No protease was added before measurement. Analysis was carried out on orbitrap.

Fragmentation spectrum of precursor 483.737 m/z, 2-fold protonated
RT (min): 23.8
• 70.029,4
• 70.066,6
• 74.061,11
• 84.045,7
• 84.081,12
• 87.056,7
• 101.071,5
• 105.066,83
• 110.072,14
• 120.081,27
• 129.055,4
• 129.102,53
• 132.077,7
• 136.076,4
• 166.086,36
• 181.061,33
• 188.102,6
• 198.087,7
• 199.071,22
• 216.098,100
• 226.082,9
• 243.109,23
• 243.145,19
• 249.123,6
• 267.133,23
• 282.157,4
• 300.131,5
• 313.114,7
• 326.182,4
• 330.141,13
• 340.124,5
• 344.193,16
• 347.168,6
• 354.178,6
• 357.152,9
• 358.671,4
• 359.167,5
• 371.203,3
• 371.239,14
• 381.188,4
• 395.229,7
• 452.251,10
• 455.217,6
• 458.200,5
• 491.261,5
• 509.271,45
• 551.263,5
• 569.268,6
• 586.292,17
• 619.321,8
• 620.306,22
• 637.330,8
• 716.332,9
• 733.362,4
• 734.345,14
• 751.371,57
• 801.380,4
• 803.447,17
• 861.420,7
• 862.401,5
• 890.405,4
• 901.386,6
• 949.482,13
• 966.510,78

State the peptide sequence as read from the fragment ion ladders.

Precursor neutral mass is 965.459 Da (m/z 483.737, charge state 2+).

y ions: C-terminus first, starting mass water plus a proton (19.018):
y1 166.086: +147.068 = F
y2 267.133: +101.047 = T
y3 395.229: +128.096 = K
y4 452.251: +57.022 = G
y5 509.271: +57.020 = G
y6 637.330: +128.059 = Q
y7 751.371: +114.041 = N
Going from the last y ion to the whole peptide (MH+): 215.10 = perhaps N + T, or Q + S (order unknown)

The b-ion series, read from the N-terminus, with a start of 1.007 (one proton):
b2 216.098: +215.091 = perhaps N + T, or Q + S (order unknown)
b3 330.141: +114.043 = N
b4 458.200: +128.059 = Q
b(n) 801.380: +343.180 = a stretch that the mass alone does not identify
Final b -> MH+ less water: 147.08 = F

These singly charged ions give only part of the sequence: <215.091>NQGGKTF.

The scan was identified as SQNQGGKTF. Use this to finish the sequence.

The gap of 215.091 is SQ, calculated 215.091.
Its calculated mass is 965.457 Da, and the precursor gives 965.459.

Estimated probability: 99%
Explained peaks:
74.061 → T immonium
84.045 → Q-NH3 immonium
84.081 → K-NH3 immonium
87.056 → N immonium
101.071 → Q immonium
120.081 → F immonium
166.086 → y1
188.102 → a2
198.087 → b2-H2O
199.071 → b2-NH3
216.098 → b2
243.109 → QN internal
243.145 → GGK internal
249.123 → y2-H2O
267.133 → y2
300.131 → NQG internal
313.114 → b3-NH3
330.141 → b3
344.193 → GGKT internal
357.152 → NQGG internal
371.203 → QGGK internal
395.229 → y3
452.251 → y4
458.200 → b4
491.261 → y5-H2O
509.271 → y5
619.321 → y6-H2O
620.306 → y6-NH3
637.330 → y6
733.362 → y7-H2O
734.345 → y7-NH3
751.371 → y7
801.380 → b8
861.420 → y8-H2O
862.401 → y8-NH3